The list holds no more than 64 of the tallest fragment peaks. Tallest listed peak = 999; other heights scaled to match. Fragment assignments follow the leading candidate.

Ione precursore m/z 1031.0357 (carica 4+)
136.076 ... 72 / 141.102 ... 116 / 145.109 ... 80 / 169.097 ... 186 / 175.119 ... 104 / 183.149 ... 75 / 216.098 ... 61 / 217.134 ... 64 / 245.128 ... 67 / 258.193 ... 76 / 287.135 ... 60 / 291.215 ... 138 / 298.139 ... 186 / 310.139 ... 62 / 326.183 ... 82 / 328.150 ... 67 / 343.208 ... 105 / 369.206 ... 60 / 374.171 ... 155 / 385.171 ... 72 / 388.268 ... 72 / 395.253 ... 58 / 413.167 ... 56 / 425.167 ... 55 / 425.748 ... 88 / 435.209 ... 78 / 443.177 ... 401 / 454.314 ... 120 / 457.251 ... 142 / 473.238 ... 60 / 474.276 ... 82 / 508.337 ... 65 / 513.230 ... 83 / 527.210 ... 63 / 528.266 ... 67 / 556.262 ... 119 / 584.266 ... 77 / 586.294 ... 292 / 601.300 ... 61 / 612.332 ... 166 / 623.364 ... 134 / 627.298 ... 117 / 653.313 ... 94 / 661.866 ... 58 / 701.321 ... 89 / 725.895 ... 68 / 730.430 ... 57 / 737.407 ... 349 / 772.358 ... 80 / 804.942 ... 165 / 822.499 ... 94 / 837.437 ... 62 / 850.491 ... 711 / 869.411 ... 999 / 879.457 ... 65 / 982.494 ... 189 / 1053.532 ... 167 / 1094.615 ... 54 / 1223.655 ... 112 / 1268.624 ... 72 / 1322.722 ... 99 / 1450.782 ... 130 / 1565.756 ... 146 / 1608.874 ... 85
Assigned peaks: y1 (175.119), y3 (343.208), y4 (457.251), y5 (586.294), y6 (701.321), y7 (772.358), y8 (869.411), y8^2 (435.209), y9 (982.494), y10 (1053.532), y12 (1268.624), y15 (1565.756), b1 (258.193), b2 (395.253), b3 (508.337), b4 (623.364), b5 (737.407), b5^2 (369.206), b6 (850.491), b6^2 (425.748), b7^2 (474.276), b8 (1094.615), b9 (1223.655), b9^2 (612.332), b10 (1322.722), b10^2 (661.866), b11 (1450.782), b11^2 (725.895), y3-NH3 (326.183), a6 (822.499), int. PA-CO (141.102), int. PA (169.097), int. SQ (216.098), int. PF-CO (217.134), int. PF (245.128), int. SQA (287.135), int. PAE (298.139), int. PTE-H2O (310.139), int. PTE (328.150), int. PFE (374.171), int. PAES (385.171), int. PADE (413.167), int. PTED (443.177), int. PFEV (473.238), int. PAESQ (513.230), int. PADEN (527.210), int. PTEDI (556.262), int. PAESQA (584.266), int. PFEVQ (601.300), int. PTEDIA (627.298), int. PLPTED (653.313), tag ion (145.109)
Possible sequences:
- (itraq4)-IHLDNLPFEVQPLPTEDIAIGVPAESQALPADENPAR (prob. 0.99)
PTMs: an iTRAQ 4-plex tag on the N-terminus
Elemental formula: C181[13C]3H290N47[15N]O59
Precursor mass error: -2.5 ppm
Explained intensity: 88%
Backbone bonds with an ion: 22 of 36
Protein: Fibrous sheath CABYR-binding protein (Fscb, A1EGX6)
Taxon: Mus musculus
Precursor neutral mass: 4120.114 Da
Stretches of unproven order: P12-V22, P23-E25, S26-Q27, P35-A36

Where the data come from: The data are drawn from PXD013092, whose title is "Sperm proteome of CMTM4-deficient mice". The sample was prepared from Mus musculus. Proteins were digested with trypsin. Instrument: Q Exactive.